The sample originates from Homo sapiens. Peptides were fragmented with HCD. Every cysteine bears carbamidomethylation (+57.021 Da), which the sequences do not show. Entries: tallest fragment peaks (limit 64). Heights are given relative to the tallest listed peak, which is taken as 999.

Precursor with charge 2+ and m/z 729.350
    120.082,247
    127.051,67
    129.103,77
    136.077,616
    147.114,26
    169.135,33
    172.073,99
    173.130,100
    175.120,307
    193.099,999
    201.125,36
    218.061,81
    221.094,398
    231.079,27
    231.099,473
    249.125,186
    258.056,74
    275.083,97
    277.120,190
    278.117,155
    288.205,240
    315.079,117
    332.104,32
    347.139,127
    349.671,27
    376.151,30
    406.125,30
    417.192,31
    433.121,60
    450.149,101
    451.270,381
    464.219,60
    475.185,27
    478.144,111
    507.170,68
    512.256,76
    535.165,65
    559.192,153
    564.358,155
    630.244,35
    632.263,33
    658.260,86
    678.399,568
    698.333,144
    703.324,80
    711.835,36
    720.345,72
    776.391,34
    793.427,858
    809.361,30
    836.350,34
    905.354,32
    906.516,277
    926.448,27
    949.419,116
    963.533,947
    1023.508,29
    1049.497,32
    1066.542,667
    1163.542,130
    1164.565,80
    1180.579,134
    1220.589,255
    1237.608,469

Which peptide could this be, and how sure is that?
YGNCGLDNLYLR
Confidence: secure, 99%
Other contenders: none close

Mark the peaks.
imm. Y = 136.077, internal GN = 172.073, y1 = 175.120, a2 = 193.099, internal CG = 218.061, b2 = 221.094, internal NC = 275.083, y2 = 288.205, internal GNC = 332.104, y3 = 451.270, b4-NH3 = 478.144, b5-NH3 = 535.165, y4 = 564.358, y5 = 678.399, prec-H2O 2+ = 720.345, y6 = 793.427, y7 = 906.516, y8 = 963.533, y10-NH3 = 1220.589, y10 = 1237.608

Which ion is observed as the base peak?
Peak at m/z 193.099, assigned a2: the first 2 residues (YG), charge 1+, minus CO.

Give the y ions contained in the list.
y1, y2, y3, y4, y5, y6, y7, y8 and y10.

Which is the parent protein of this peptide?
Zinc finger protein 195 (ZNF195, O14628), residues 175 to 186.

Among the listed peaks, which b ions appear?
b2.